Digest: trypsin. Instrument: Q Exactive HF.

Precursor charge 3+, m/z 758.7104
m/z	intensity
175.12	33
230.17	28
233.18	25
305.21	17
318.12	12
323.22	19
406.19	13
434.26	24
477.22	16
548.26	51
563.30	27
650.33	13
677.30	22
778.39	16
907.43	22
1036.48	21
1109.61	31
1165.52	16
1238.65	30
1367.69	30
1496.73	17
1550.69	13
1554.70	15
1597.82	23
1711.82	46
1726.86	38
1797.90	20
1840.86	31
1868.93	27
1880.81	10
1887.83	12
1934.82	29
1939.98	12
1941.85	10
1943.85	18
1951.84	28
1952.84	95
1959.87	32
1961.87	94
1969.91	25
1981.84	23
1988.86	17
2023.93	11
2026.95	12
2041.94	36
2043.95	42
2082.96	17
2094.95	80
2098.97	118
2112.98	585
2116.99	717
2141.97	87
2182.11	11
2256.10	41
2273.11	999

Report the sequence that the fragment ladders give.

Precursor m/z 758.7104, charge 3+, neutral mass 2273.109 Da.

Stepping through the y ions from the C-terminus, beginning from water plus a proton (19.018):
y1 175.12: +156.10 = R
y3 406.19: +231.07 = possibly A + C(+57.02)
y4 477.22: +71.03 = A
y5 548.26: +71.04 = A
y6 677.30: +129.04 = E
y7 1109.61: +432.31 = K(+304.21)
y8 1238.65: +129.04 = E
y9 1367.69: +129.04 = E
y10 1496.73: +129.04 = E
y12 1711.82: +215.09 = possibly N + T, or Q + S
y13 1840.86: +129.04 = E
Gap from the last y ion to MH+: 433.26 = E with the terminal +304.21

We read the b series from the N-terminus, starting from a proton (1.007):
b1 434.26: +433.25 = E with the terminal +304.21
b2 563.30: +129.04 = E
b3 650.33: +87.03 = S
b4 778.39: +128.06 = Q
b5 907.43: +129.04 = E
b6 1036.48: +129.05 = E
b7 1165.52: +129.04 = E
b8 1597.82: +432.30 = K(+304.21)
b9 1726.86: +129.04 = E
b10 1797.90: +71.04 = A
b11 1868.93: +71.03 = A
b12 1939.98: +71.05 = A
What remains between the final b ion and the whole peptide (MH+, less water)? 316.13 = possibly C(+57.02) + R

b 1939.98 plus y 175.12 differs from the neutral mass plus two protons by 160.02 = C(+57.02)

The peptide in the match is (tmtpro)-EESQEEEK(tmtpro)EAAAC(cam)R, at 2273.109 Da by calculation.

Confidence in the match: 99%
Peak annotations:
y1 175.12
tag ion 305.21
y2-NH3 318.12
y3 406.19
b1 434.26
y4 477.22
y5 548.26
b2 563.30
b3 650.33
y6 677.30
b4 778.39
b5 907.43
b6 1036.48
y7 1109.61
b7 1165.52
y8 1238.65
y9 1367.69
y10 1496.73
b8 1597.82
y12 1711.82
b9 1726.86
b10 1797.90
y13 1840.86
b11 1868.93
b12 1939.98